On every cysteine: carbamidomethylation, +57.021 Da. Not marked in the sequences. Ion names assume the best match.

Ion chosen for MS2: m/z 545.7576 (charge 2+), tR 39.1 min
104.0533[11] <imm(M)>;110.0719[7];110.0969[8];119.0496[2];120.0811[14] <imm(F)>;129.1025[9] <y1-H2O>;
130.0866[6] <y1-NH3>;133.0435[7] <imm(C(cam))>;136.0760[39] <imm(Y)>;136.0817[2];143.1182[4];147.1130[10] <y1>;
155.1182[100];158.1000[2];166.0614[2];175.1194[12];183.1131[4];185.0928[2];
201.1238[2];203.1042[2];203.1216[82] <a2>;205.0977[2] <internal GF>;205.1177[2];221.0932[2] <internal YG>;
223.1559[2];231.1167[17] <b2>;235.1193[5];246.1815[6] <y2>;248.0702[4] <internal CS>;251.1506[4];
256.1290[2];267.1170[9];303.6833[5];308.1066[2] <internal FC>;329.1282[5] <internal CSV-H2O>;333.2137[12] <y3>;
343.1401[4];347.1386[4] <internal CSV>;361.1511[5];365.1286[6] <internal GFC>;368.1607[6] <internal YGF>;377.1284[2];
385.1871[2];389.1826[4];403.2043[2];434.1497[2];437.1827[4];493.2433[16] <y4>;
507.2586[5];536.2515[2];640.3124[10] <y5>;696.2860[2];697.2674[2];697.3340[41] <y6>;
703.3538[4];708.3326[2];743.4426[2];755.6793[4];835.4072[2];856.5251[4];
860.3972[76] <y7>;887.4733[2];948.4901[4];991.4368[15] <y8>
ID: VMYGFCSVK
Est. probability: 99%
Not ruled out: -
Calculated monoisotopic mass: 1089.4987 Da
Error: +1.8 ppm
Explained intensity: 63%
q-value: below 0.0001
From protein: Drebrin (DBN1, Q16643)
Location: 63-71
Protein's organism: Homo sapiens
Measured neutral mass: 1089.501 Da

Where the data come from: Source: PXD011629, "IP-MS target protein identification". Conditions of this sample: material: SDS-PAGE gel band of immunoprecipitate; treatment: immunoprecipitation with monoclonal antibody; extract: antibody pull-down, in-gel digest. Protease for the digest: trypsin. Fragmentation was carried out by HCD.